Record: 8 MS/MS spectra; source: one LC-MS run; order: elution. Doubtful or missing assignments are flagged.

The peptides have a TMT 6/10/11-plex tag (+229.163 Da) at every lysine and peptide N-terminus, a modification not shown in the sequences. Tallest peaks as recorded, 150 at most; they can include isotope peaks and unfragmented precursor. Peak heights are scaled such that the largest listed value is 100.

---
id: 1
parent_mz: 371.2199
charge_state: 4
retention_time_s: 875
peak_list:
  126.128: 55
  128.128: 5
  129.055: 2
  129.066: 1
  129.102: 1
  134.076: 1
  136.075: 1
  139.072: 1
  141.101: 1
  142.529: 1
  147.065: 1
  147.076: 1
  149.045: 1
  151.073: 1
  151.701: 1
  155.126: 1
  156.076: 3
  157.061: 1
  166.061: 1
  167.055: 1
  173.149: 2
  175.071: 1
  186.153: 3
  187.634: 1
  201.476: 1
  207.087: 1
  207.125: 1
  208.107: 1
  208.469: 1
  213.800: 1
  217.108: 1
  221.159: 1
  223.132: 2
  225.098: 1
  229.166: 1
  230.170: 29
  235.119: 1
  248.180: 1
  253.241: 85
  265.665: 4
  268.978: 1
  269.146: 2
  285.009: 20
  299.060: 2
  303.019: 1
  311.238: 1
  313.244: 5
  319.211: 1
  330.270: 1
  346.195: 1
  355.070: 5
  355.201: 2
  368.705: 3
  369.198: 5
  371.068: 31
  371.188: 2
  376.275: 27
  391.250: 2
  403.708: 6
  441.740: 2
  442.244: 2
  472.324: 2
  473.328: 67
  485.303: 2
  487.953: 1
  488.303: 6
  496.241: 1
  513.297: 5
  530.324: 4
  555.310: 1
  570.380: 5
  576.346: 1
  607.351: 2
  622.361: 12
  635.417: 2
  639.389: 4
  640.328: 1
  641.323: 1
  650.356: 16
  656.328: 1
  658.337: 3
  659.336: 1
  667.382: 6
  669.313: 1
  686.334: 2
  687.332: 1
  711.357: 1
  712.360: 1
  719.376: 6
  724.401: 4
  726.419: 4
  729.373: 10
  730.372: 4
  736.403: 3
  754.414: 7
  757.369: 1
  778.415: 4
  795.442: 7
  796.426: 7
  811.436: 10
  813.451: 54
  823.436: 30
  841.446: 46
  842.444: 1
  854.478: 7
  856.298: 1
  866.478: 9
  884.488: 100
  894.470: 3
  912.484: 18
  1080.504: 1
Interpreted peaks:
  126.13 reporter ion
  128.13 reporter ion
  223.13 b_4+++
  230.17 tag ion
  265.67 b_3++
  368.71 b_5-H2O++
  369.20 b_5-NH3++
  376.28 y_1
  473.33 y_2
  513.30 b_3-NH3
  530.32 b_3
  570.38 y_3
  639.39 a_4
  650.36 b_4-NH3
  667.38 b_4
  726.42 a_5
  736.40 b_5-H2O
  754.41 b_5
  813.45 a_6
  823.44 b_6-H2O
  841.45 b_6
  842.44 b_6 13C
  884.49 a_7
  894.47 b_7-H2O
  912.48 b_7
Sequence: GSRHSSAPPK
Chance of being right: 0.95
Modified residues: only the fixed ones
Cleavages seen: 7 of 9
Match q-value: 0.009
Neutral mass: 1480.850 Da

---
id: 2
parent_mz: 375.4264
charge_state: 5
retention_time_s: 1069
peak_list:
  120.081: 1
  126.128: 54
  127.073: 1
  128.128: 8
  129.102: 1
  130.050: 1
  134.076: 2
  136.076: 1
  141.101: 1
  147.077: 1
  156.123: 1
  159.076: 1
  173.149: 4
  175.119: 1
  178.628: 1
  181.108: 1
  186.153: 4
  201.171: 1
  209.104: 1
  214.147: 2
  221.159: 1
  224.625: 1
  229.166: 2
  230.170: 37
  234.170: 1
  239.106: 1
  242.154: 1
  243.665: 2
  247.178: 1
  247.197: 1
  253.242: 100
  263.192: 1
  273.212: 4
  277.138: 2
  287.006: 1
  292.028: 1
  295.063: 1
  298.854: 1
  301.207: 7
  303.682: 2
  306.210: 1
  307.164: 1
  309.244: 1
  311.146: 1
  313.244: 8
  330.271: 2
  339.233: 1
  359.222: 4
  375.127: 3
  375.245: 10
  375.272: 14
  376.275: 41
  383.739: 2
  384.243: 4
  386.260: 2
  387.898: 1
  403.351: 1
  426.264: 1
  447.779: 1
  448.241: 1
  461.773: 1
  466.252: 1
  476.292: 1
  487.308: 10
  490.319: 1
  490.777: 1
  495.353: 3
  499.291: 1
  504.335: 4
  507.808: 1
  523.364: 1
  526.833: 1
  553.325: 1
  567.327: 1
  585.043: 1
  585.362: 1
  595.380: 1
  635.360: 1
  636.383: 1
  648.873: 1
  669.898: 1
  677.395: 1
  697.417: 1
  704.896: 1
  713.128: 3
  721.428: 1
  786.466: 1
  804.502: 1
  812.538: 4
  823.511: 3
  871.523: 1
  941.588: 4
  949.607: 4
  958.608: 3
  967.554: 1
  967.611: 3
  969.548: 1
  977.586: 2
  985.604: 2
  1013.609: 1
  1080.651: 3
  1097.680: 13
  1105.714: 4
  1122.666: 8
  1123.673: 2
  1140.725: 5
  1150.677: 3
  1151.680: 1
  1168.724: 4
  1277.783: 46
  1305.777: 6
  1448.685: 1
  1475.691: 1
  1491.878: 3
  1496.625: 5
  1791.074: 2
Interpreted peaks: none made
Sequence: not identified
Neutral mass: 1872.096 Da

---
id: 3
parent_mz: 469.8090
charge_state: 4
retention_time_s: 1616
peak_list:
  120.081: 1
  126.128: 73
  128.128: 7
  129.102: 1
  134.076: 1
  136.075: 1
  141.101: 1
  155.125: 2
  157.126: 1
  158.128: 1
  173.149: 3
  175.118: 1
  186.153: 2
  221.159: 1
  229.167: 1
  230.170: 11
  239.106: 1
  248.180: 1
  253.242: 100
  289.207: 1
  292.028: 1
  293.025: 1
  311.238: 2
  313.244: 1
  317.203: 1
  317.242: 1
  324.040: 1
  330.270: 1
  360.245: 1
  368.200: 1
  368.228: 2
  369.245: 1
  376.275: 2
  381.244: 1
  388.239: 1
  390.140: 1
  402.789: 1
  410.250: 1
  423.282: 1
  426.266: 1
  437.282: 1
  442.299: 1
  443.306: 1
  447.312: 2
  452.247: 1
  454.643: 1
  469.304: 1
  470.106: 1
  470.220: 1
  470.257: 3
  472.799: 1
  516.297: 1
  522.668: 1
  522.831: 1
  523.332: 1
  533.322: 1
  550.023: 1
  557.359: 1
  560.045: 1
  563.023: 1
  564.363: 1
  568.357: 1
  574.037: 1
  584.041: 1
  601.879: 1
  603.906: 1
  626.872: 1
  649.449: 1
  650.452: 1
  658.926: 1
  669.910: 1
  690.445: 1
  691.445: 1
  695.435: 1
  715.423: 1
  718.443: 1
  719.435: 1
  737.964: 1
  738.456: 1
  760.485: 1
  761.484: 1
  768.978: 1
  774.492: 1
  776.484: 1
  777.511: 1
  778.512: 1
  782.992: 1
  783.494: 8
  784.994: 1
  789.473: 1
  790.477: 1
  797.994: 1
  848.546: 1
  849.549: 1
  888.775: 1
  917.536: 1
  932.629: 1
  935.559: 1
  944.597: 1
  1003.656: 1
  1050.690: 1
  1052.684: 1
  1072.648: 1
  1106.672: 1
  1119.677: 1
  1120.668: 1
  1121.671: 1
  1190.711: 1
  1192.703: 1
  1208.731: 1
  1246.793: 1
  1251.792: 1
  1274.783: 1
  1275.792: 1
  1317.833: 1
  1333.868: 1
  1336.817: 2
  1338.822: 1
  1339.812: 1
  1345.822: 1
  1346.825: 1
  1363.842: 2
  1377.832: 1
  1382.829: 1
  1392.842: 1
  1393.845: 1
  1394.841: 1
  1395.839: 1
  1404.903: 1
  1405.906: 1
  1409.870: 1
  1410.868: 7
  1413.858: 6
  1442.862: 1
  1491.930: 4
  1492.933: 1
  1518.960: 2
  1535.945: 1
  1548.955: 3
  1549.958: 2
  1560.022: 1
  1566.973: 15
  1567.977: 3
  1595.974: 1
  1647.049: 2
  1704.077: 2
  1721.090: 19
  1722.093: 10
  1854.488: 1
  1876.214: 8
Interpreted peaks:
  126.13 reporter ion
  128.13 reporter ion
  230.17 tag ion
  289.21 a_1
  317.20 b_1
  360.25 a_2
  376.28 y_1
  388.24 b_2
  402.79 y_3++
  437.28 b_4++
  447.31 y_2
  472.80 b_5++
  516.30 b_3
  932.63 y_4
  944.60 b_5
  1003.66 y_5
  1072.65 b_6
  1560.02 y_8
  1876.21 precursor
Sequence: SAQKAQKAK
Chance of being right: 0.90
Modified residues: only the fixed ones
Cleavages seen: 8 of 8
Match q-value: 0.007
Neutral mass: 1875.207 Da

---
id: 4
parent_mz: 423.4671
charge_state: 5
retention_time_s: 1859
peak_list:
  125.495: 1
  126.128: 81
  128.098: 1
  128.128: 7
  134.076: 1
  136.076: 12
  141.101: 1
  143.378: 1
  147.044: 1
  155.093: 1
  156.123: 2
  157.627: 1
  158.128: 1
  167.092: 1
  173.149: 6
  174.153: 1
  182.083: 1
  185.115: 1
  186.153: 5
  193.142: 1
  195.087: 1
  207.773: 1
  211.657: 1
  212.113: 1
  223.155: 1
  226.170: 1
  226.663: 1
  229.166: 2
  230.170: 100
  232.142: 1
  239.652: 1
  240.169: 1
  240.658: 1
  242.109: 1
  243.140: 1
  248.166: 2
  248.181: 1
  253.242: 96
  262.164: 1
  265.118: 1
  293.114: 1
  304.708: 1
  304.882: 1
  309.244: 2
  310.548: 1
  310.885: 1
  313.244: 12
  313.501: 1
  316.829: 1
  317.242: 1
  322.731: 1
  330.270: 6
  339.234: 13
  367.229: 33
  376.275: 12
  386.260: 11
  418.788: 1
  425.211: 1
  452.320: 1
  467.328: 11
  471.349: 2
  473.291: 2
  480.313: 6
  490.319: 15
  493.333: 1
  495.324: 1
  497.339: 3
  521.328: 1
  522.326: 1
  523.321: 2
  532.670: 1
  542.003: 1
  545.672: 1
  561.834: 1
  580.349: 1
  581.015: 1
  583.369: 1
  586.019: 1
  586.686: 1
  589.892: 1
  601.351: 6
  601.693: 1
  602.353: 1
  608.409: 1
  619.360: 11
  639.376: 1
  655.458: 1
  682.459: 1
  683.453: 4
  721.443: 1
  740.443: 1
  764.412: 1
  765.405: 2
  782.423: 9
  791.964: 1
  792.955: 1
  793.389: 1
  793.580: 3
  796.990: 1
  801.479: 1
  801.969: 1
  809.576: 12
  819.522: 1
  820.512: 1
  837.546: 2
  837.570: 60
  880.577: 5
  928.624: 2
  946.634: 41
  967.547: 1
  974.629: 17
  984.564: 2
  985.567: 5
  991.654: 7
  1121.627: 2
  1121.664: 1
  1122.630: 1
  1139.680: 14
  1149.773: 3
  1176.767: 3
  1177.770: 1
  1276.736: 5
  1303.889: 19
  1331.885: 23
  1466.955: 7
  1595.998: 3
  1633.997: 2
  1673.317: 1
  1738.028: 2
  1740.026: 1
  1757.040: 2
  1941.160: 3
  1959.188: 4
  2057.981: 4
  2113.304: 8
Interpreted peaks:
  126.13 reporter ion
  128.13 reporter ion
  136.08 immonium Y
  230.17 tag ion
  240.66 b_2++
  339.23 a_1
  367.23 b_1
  376.28 y_1
  452.32 a_2
  473.29 y_2-NH3
  480.31 b_2
  490.32 y_2
  542.00 b_7+++
  561.83 y_5-NH3++
  601.35 y_3-H2O
  602.35 y_3-H2O 13C
  608.41 IKH internal
  619.36 y_3
  764.41 y_4-H2O
  782.42 y_4
  809.58 a_3
  837.57 b_3
  946.63 a_4
  974.63 b_4
  1121.66 y_5-H2O
  1139.68 y_5
  1276.74 y_6
  1303.89 a_5
  1331.89 b_5
  1634.00 y_7
  1738.03 b_8
  2113.30 precursor
Sequence: HIKHKYENK
Chance of being right: 0.99
Modified residues: only the fixed ones
Cleavages seen: 8 of 8
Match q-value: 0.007
Neutral mass: 2112.299 Da

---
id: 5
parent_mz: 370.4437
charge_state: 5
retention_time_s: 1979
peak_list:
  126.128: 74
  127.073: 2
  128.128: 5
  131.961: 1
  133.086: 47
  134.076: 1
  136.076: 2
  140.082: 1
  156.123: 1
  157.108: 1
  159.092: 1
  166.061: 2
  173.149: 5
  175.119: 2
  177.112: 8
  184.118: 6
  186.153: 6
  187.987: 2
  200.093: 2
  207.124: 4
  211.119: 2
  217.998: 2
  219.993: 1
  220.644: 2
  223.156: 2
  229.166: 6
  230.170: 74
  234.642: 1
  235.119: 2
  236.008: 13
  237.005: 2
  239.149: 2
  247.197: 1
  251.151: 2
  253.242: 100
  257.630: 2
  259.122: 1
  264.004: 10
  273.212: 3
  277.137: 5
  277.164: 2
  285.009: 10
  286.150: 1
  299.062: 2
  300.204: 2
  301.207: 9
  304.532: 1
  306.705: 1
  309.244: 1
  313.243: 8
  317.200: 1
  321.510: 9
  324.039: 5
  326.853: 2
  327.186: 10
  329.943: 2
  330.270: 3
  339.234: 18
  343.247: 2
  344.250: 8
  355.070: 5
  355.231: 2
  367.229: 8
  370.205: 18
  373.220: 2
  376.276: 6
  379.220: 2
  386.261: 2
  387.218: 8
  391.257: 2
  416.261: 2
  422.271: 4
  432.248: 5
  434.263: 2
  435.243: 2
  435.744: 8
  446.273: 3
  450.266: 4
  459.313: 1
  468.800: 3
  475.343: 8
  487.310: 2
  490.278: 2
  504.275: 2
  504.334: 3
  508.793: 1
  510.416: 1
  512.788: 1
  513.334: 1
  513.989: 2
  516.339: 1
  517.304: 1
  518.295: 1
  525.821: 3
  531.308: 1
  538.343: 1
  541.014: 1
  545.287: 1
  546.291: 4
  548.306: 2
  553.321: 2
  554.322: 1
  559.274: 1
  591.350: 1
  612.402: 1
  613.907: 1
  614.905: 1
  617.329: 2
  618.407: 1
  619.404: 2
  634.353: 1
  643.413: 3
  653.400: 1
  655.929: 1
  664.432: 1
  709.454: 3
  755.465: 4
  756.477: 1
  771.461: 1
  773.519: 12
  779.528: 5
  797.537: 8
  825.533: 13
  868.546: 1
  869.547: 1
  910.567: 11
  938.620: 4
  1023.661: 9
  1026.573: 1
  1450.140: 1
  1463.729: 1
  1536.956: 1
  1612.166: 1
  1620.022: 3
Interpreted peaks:
  126.13 reporter ion
  128.13 reporter ion
  184.12 b_1++
  230.17 tag ion
  234.64 b_2++
  339.23 a_1
  367.23 b_1
  376.28 y_1
  450.27 b_2-H2O
  487.31 y_2-NH3
  504.33 y_2
  538.34 b_5++
  643.41 y_3-NH3
  773.52 y_4
  797.54 a_3
  825.53 b_3
  938.62 b_4
  1023.66 y_6
Sequence: HTKIHLRQK
Chance of being right: 0.85
Modified residues: only the fixed ones
Cleavages seen: 7 of 8
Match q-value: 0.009
Neutral mass: 1847.182 Da

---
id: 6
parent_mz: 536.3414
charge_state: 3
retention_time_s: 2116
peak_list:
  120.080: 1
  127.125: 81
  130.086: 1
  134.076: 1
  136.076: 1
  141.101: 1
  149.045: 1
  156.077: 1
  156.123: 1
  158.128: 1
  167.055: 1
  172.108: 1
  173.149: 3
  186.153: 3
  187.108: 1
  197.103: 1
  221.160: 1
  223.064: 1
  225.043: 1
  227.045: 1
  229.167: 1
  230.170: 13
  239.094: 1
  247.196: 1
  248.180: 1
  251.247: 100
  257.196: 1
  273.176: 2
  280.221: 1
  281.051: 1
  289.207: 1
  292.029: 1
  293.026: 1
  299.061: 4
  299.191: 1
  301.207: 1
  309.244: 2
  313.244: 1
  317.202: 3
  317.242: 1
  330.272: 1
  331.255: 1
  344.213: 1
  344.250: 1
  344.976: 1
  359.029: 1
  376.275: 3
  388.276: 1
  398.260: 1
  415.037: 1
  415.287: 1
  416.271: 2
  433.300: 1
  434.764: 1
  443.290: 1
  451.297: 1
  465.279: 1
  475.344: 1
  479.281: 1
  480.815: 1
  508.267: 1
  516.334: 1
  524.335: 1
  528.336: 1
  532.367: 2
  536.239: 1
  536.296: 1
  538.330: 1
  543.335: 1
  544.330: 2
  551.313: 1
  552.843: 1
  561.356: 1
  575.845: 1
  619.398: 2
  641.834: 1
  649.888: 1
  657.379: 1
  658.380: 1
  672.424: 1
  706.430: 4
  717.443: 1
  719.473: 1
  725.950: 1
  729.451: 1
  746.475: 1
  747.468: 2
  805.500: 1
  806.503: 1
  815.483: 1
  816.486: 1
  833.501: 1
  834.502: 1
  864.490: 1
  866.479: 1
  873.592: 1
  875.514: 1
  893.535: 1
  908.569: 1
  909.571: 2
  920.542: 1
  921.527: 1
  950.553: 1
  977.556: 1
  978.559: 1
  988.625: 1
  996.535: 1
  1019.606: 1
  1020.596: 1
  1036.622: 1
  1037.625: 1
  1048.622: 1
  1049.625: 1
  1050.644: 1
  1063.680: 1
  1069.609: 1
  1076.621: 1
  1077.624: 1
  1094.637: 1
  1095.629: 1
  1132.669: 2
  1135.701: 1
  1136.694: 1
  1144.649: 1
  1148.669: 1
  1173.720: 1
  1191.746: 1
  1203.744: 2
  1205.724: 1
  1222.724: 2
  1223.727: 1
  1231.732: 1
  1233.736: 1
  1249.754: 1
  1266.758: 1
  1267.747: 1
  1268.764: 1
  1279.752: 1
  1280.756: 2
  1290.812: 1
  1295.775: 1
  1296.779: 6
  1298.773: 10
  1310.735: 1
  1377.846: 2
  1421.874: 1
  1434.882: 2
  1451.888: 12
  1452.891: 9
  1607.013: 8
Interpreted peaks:
  127.13 reporter ion
  230.17 tag ion
  289.21 a_1
  317.20 b_1
  376.28 y_1
  388.28 a_2
  398.26 b_2-H2O
  416.27 b_2
  451.30 b_4++
  475.34 y_2
  516.33 a_3
  532.37 y_3
  538.33 b_6++
  544.33 b_3
  619.40 y_4
  706.43 y_5
  988.63 b_5
  1063.68 y_6
  1132.67 b_7
  1191.75 y_7
  1203.74 a_8
  1231.73 b_8
  1290.81 y_8
  1607.01 precursor
Sequence: SVQKSSGVK
Chance of being right: 0.90
Modified residues: only the fixed ones
Cleavages seen: 8 of 8
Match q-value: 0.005
Neutral mass: 1606.002 Da

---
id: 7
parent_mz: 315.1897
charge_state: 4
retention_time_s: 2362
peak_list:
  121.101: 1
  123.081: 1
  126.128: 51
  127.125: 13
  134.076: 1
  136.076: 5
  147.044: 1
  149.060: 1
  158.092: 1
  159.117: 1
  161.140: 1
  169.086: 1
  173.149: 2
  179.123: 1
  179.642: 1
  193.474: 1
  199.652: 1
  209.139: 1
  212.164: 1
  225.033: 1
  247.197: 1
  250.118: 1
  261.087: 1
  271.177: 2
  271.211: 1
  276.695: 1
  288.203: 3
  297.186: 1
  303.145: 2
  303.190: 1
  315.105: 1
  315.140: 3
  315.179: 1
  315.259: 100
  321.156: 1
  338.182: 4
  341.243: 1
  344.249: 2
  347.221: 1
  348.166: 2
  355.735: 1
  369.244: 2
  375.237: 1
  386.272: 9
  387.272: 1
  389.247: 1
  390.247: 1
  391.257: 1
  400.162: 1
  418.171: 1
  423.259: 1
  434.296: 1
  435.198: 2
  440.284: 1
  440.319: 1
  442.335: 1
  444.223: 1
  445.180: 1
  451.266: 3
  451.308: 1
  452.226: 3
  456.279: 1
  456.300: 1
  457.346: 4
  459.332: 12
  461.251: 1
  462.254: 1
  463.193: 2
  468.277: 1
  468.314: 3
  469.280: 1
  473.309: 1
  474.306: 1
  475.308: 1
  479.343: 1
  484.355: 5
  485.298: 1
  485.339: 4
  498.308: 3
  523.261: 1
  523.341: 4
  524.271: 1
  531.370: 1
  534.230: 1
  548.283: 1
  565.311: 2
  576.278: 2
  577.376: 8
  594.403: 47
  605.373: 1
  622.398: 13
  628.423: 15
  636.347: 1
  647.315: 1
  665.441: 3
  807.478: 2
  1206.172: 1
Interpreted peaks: none made
Sequence: not identified
Neutral mass: 1256.730 Da

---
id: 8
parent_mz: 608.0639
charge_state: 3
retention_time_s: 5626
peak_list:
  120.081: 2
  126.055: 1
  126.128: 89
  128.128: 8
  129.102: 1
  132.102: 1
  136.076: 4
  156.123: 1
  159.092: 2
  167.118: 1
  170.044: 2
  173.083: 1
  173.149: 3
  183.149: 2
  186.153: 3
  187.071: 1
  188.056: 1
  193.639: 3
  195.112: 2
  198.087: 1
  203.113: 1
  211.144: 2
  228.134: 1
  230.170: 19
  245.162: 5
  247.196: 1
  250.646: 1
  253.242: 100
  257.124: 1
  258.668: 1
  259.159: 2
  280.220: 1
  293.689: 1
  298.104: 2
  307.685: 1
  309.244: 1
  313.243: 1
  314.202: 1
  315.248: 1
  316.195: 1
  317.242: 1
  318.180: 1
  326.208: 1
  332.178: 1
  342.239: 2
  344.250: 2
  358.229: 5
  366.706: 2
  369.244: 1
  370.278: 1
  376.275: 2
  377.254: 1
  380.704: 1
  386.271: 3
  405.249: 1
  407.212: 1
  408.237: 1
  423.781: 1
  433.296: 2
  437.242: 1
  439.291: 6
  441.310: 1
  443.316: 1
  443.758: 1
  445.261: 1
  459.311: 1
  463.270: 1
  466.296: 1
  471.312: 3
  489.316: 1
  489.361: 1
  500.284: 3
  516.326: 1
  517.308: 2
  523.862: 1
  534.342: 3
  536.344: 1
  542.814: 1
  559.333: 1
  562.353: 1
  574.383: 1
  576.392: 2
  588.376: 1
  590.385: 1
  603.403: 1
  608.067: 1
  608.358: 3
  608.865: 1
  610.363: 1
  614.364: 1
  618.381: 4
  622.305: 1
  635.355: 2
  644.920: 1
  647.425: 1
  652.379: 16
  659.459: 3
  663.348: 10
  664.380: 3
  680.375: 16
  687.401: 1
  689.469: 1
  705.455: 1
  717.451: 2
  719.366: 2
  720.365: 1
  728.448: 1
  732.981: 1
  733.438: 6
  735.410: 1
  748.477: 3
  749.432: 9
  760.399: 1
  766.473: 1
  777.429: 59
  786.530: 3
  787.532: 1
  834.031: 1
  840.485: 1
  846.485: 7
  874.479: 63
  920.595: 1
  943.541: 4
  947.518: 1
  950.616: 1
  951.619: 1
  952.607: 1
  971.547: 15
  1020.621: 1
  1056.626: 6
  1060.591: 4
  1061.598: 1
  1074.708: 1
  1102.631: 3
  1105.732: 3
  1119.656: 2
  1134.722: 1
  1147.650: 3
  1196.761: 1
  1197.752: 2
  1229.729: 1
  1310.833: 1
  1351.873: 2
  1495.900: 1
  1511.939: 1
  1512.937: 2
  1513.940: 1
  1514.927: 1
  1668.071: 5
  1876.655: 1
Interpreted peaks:
  120.08 immonium F
  126.13 reporter ion
  128.13 reporter ion
  230.17 tag ion
  258.67 y_3-H2O++
  259.16 y_3-NH3++
  358.23 b_1
  376.28 y_1
  433.30 y_2
  443.32 a_2
  471.31 b_2
  516.33 y_3-H2O
  534.34 y_3
  588.38 b_6++
  590.39 a_3
  608.07 precursor+++
  618.38 b_3
  644.92 b_7++
  647.43 y_4
  717.45 b_4
  732.98 y_9++
  748.48 y_5
  1074.71 b_5
  1105.73 y_6
  1351.87 y_8
Sequence: QIFVKTLTGK
Chance of being right: 0.90
Modified residues: only the fixed ones
Cleavages seen: 9 of 9
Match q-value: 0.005
Neutral mass: 1821.170 Da

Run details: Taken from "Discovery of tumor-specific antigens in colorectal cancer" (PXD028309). The sample was obtained from Homo sapiens. Conditions of this sample: material: colon tissue (tumor and matched normal adjacent tissue); clinical group: colorectal cancer patient; extract: MHC class I immunoprecipitation (W6/32); tmt channels: normal adjacent tissue (126) and tumor (127N). The proteins underwent trypsin digestion. The peptides were measured on Orbitrap Exploris 480.